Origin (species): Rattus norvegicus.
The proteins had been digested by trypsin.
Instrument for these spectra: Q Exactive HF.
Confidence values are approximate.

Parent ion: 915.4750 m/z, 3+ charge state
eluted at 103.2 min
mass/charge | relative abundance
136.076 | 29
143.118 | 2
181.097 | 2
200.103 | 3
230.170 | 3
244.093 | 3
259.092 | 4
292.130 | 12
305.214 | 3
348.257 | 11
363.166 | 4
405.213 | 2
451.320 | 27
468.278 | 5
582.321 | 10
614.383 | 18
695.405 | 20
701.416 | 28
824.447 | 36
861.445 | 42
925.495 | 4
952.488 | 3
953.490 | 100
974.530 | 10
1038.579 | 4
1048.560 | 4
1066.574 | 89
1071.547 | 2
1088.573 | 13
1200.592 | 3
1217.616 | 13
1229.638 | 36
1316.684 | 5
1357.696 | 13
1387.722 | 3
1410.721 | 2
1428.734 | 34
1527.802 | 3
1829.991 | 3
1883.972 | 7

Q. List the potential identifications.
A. [TMTpro]-YNLEELYQAVENLC[Carbamidomethyl]SYK[TMTpro]
Certainty: 99%

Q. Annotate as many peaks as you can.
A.
| m/z | ion |
|---|---|
| 136.076 | imm. Y |
| 200.103 | internal QA |
| 244.093 | internal EN |
| 259.092 | internal EE |
| 292.130 | internal YQ |
| 305.214 | whole tag |
| 363.166 | internal YQA |
| 405.213 | internal LYQ |
| 451.320 | y1 |
| 468.278 | b1 |
| 582.321 | b2 |
| 614.383 | y2 |
| 695.405 | b3 |
| 701.416 | y3 |
| 824.447 | b4 |
| 861.445 | y4 |
| 925.495 | a5 |
| 953.490 | b5 |
| 974.530 | y5 |
| 1038.579 | a6 |
| 1048.560 | b6-H2O |
| 1066.574 | b6 |
| 1071.547 | y6-NH3 |
| 1088.573 | y6 |
| 1200.592 | y7-NH3 |
| 1217.616 | y7 |
| 1229.638 | b7 |
| 1316.684 | y8 |
| 1357.696 | b8 |
| 1387.722 | y9 |
| 1410.721 | b9-H2O |
| 1428.734 | b9 |
| 1527.802 | b10 |
| 1883.972 | b13 |

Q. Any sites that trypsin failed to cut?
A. No missed cleavages.